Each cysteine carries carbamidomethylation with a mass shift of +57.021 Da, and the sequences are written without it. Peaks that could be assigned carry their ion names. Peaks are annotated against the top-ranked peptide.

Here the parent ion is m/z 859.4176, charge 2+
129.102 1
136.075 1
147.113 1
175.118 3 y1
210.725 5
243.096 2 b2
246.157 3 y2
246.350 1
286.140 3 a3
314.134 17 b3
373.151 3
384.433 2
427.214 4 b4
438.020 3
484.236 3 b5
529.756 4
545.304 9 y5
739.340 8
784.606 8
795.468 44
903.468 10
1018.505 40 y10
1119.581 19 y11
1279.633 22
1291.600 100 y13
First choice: (+27.99)-VDALGDTSDATVGIEAR - 85%
Modified residues: formylation on the N-terminus
Elemental formula: C70H116N20O30
Calculated monoisotopic mass: 1716.8166 Da
Mass error: +2.3 ppm
Protein: Nop domain-containing protein (CHLRE_10g441400v5, A0A2K3DAI9)
Organism: Chlamydomonas reinhardtii
Measured neutral mass: 1716.821 Da
Order not fixed by the main ion series: V1-D2, S8-V12, G13-E15

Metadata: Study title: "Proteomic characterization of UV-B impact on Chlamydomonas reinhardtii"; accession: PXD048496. Sample from Chlamydomonas reinhardtii. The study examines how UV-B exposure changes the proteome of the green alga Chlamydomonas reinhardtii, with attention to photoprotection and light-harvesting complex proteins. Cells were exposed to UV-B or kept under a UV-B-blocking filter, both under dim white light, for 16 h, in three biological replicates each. Sample details: material: cells, membrane-enriched pellet; treatment: control (UV-B blocked); time: 16 h; medium: High Salt Medium. Protein digestion was performed with trypsin. MS used: Q Exactive HF.